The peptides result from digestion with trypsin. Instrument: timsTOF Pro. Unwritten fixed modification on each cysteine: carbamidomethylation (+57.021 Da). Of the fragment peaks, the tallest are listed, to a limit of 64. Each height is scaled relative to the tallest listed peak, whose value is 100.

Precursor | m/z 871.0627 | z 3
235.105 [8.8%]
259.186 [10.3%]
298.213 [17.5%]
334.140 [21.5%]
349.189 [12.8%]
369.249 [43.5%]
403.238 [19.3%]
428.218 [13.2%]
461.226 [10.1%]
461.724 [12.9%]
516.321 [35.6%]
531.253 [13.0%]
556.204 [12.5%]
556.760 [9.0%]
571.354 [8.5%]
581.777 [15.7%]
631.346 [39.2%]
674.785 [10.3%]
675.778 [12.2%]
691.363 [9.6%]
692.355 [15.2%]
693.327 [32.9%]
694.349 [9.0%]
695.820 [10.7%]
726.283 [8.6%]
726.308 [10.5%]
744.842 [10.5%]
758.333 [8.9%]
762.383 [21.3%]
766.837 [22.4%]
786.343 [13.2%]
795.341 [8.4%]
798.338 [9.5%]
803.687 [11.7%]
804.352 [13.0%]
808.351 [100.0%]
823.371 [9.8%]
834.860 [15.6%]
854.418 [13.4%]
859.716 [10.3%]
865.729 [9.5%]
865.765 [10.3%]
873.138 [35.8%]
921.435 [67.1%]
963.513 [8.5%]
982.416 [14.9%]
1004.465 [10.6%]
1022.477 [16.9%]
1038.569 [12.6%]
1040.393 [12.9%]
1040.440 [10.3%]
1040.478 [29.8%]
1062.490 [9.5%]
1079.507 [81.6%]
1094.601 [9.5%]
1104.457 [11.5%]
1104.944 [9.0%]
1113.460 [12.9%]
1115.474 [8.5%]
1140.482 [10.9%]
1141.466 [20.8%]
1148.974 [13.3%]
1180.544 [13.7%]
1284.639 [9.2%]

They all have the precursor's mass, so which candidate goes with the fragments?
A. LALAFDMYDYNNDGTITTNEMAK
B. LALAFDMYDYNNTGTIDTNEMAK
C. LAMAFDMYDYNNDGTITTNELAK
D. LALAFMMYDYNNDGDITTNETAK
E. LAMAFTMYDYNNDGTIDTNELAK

Answer: B, LALAFDMYDYNNTGTIDTNEMAK.

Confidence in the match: firm, 99%
Fragment matches:
349.189 → y3
693.327 → y6
808.351 → y7
921.435 → y8
461.226 → y8++
1022.477 → y9
1079.507 → y10
1180.544 → y11
786.343 → y14++
298.213 → b3
369.249 → b4
516.321 → b5
631.346 → b6
762.383 → b7
1040.478 → b9
1004.465 → y9-H2O
1062.490 → y10-NH3
531.253 → y10-H2O++
581.777 → y11-H2O++
695.820 → y13-H2O++
834.860 → y15-H2O++
982.416 → y17-NH3++
1113.460 → y19-NH3++
1148.974 → y20-NH3++
334.140 → int(AFD)
556.204 → int(YDYN)